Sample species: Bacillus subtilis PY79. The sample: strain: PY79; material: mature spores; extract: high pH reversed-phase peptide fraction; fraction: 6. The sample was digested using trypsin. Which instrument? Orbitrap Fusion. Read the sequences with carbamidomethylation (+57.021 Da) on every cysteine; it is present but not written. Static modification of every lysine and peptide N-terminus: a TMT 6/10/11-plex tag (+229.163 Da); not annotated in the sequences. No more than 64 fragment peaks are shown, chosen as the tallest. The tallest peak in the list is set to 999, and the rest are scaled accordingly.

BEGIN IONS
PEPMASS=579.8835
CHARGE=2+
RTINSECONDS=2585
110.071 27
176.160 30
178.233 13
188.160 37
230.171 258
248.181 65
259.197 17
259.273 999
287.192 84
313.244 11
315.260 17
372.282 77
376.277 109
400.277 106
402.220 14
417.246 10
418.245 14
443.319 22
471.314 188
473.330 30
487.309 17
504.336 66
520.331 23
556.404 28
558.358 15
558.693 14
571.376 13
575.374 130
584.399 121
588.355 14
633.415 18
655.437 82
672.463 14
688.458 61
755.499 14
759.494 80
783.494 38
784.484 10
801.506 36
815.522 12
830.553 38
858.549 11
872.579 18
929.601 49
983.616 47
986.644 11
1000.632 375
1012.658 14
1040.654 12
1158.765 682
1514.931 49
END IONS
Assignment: GIAIAQK [secure, 99%]
Mods: only the fixed ones; Molecular formula: C47[13C]8H97N11[15N]2O13; Monoisotopic mass: 1157.7538 Da; Precursor error: -1.2 ppm; Cleavages seen: 6 of 6; Protein's organism: Bacillus subtilis; Order not fixed by the main ion series: none
Matched peaks:
376.277 y1
504.336 y2
575.374 y3
688.458 y4
759.494 y5
872.579 y6
287.192 b1
400.277 b2
471.314 b3
584.399 b4
655.437 b5
783.494 b6
487.309 y2-17
259.197 a1
372.282 a2
443.319 a3
556.404 a4
755.499 a6
571.376 p-17^2
1158.765 p
230.171 cleaved tag